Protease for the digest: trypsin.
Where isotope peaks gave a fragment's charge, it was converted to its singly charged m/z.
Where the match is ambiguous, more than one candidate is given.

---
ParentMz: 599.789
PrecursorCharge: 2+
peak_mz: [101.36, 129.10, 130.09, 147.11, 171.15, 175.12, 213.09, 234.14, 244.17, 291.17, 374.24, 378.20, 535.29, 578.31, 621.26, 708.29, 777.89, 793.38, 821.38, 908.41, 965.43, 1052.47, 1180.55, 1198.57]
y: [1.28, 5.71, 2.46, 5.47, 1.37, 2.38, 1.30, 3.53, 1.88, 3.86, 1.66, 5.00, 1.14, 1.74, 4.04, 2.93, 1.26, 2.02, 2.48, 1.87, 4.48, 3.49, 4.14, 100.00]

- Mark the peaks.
  147.11 → y1
234.14 → y2
291.17 → y3
378.20 → y4
578.31 → y6
621.26 → b5
708.29 → b6
821.38 → b7
908.41 → b8
965.43 → b9
1052.47 → b10
129.10 → y1-H2O
130.09 → y1-NH3
793.38 → a7
1198.57 → parent

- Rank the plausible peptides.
  GREYDSISGSK
Probability correct: 0.99
Other contenders: -